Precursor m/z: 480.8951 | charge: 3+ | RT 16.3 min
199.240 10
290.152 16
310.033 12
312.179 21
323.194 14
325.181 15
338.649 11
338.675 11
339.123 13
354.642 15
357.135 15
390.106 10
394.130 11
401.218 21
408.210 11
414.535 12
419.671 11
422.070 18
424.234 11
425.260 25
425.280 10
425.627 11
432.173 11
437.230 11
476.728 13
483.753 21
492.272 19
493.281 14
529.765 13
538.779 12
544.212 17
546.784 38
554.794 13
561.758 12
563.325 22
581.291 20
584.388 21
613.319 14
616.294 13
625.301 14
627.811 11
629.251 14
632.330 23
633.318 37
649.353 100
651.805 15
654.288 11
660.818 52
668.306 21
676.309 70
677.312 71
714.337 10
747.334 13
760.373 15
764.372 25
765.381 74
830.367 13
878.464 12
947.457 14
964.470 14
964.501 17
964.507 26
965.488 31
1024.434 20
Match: C(pam)SSGASLDSHLHR
Match confidence: secure, 99%
Formula: C57H93N21O21S | Theoretical neutral mass: 1439.6576 Da | Error: +4.1 ppm | Intensity explained: 21% | Protein match: Small G protein signaling modulator 1 (SGSM1, Q2NKQ1) | Position in protein: 683-695 | Stretches of unproven order: C1-S3, G4-A5, S6-D8, S9-H10, H12-R13
Peak labels: y2 +HR (312.179) | y3 +L (425.260) | y5 +SH (649.353) | y5 2+ (325.181) | y8 +SLD (964.501) | y10 2+ +GA (546.784) | y5-NH3 (632.330) | y11-H2O 2+ (581.291) | y12-NH3 2+ (625.301)

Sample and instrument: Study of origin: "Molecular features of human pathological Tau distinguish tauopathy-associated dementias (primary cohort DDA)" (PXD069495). The sample was prepared from Homo sapiens. Experimental condition: material: cerebral cortex; clinical group: Alzheimer disease; extract: sarkosyl-insoluble fraction. Enzyme: trypsin. Tandem mass spectra were obtained on timsTOF Pro.